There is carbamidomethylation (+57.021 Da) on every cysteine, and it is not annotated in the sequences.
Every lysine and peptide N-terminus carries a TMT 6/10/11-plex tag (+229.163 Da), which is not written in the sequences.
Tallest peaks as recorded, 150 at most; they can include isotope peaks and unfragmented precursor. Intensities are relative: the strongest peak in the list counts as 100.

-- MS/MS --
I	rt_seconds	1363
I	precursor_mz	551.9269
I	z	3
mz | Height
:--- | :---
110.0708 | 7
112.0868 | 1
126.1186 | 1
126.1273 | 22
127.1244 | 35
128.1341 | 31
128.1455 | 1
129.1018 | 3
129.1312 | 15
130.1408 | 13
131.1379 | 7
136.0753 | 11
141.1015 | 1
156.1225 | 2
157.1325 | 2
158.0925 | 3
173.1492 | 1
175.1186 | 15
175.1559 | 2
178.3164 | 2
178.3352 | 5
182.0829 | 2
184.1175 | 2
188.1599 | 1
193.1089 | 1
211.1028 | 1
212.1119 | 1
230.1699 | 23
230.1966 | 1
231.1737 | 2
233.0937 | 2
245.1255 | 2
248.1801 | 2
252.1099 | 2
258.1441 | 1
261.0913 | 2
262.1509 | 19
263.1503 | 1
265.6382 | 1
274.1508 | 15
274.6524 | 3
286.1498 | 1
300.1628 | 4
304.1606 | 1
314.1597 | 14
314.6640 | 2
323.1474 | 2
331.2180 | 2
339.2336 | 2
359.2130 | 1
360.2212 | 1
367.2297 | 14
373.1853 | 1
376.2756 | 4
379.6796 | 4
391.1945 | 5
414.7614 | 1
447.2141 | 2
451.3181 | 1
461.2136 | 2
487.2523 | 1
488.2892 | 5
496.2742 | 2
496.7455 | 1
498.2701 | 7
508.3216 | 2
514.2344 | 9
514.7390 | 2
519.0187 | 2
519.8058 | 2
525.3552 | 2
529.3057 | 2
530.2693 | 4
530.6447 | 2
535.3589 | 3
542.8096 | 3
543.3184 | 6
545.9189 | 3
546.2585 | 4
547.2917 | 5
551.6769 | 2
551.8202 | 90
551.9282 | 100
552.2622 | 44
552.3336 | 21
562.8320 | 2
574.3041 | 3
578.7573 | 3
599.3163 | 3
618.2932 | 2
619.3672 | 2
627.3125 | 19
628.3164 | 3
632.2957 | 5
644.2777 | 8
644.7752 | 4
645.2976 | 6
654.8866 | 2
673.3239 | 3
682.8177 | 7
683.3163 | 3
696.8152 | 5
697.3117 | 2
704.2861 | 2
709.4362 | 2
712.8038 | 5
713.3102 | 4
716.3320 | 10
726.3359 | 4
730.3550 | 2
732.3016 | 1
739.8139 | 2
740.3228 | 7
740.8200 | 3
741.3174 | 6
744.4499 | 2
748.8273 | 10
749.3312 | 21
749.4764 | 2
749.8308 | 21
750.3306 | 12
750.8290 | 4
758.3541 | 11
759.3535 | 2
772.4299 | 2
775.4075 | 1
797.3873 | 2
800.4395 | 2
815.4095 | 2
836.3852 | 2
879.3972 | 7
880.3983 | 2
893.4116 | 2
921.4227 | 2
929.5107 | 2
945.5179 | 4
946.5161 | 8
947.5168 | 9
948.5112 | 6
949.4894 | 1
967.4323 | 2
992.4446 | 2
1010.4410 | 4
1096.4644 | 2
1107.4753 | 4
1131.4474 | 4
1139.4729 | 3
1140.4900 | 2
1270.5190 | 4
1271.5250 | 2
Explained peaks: 175.1186 y1, 262.1509 y2, 391.1945 y3, 547.2917 y4, 274.1508 y4++, 514.2344 y8++, 578.7573 y9++, 644.2777 y10++, 367.2297 b1, 184.1175 b1++, 498.2701 b2, 627.3125 b3, 314.1597 b3++, 758.3541 b4, 379.6796 b4++, 921.4227 b5, 461.2136 b5++, 992.4446 b6, 1107.4753 b7, 632.2957 b8++, 696.8152 b9++, 740.3228 b10++, 158.0925 y1-NH3, 245.1255 y2-NH3, 373.1853 y3-H2O, 530.2693 y4-NH3, 265.6382 y4-NH3++, 645.2976 y5-NH3, 323.1474 y5-NH3++, 716.3320 y6-NH3, 879.3972 y7-NH3, 1010.4410 y8-NH3, 1139.4729 y9-NH3, 1270.5190 y10-NH3, 339.2336 a1, 599.3163 a3, 730.3550 a4, 545.9189 precursor-H2O+++, 546.2585 precursor-NH3+++, 551.9282 precursor+++, 233.0937 internal ME-CO, 261.0913 internal ME, 286.1498 internal RE, 110.0708 immonium H, 112.0868 immonium R-NH3, 136.0753 immonium Y, 230.1699 intact tag, 126.1186 reporter ion, 126.1273 reporter ion, 127.1244 reporter ion, 128.1341 reporter ion, 129.1312 reporter ion, 130.1408 reporter ion, 131.1379 reporter ion, 231.1737 intact tag isotope, 274.6524 y4++ isotope, 314.6640 b3++ isotope, 514.7390 y8++ isotope, 552.2622 precursor+++ isotope, 628.3164 b3 isotope, 644.7752 y10++ isotope, 697.3117 b9++ isotope, 740.8200 b10++ isotope, 741.3174 b10++ 2nd isotope, 759.3535 b4 isotope, 880.3983 y7-NH3 isotope, 1271.5250 y10-NH3 isotope
Putative peptide: HMEMYADRESR 99%
Modifications: only the fixed ones; Formula: C65[13C]4H109N20[15N]O22S2; Calculated mass: 1652.7602 Da; Mass error: -0.8 ppm; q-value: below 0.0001; Species: Homo sapiens; Measured neutral mass: 1652.759 Da; Order not shown by the fragments: none

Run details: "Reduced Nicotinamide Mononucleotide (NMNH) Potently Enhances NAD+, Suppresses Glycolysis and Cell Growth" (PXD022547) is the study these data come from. Source organism: Homo sapiens. Sample conditions: material: cultured cells. Proteins were subjected to digestion with trypsin. Acquired on Orbitrap Fusion Lumos with HCD.